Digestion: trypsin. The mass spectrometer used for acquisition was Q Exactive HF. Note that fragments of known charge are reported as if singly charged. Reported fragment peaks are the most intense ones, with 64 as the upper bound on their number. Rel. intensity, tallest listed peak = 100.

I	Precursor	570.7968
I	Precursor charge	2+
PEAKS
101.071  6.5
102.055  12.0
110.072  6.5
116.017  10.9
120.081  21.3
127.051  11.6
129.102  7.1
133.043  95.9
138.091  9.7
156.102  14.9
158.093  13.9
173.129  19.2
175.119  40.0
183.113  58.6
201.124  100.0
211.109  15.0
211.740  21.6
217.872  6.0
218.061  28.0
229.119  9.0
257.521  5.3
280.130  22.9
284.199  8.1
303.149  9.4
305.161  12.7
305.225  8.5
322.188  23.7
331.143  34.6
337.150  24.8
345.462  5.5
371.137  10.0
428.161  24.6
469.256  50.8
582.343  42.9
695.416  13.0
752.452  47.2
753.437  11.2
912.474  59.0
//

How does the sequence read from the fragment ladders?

Precursor m/z 570.7968 at 2+ works out to 1139.579 Da neutral mass.

Starting from water plus a proton (19.018), the y series reads from the C-terminus:
y1 175.119: +156.101 = R
y2 322.188: +147.069 = F
y3 469.256: +147.068 = F
y4 582.343: +113.087 = L/I
y5 695.416: +113.073 = L/I
y6 752.452: +57.036 = G
y7 912.474: +160.022 = C(+57.02)
Step from the last y ion to MH+: 228.11 = a gap consistent with D + L/I, or E + V, or M + P

So far the sequence reads <gap 228.11>C[Carbamidomethyl]GLLFFR, with masses in place of the unread parts. L = Leu or Ile.

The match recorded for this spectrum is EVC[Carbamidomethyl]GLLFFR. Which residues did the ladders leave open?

228.11 = EV (calculated 228.111)
Calculated mass 1139.580 Da; observed 1139.579 Da.

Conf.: firm, 99%
Peak annotations: 102.055 -> a(1), 120.081 -> F immonium, 133.043 -> C(cam) immonium, 158.093 -> y(1)-NH3, 175.119 -> y(1), 201.124 -> a(2), 211.109 -> b(2)-H2O, 218.061 -> int(C[Carbamidomethyl]G), 229.119 -> b(2), 284.199 -> int(GLL), 305.161 -> y(2)-NH3, 322.188 -> y(2), 331.143 -> int(C[Carbamidomethyl]GL), 371.137 -> b(3)-H2O, 428.161 -> b(4)-H2O, 469.256 -> y(3), 582.343 -> y(4), 695.416 -> y(5), 752.452 -> y(6), 912.474 -> y(7)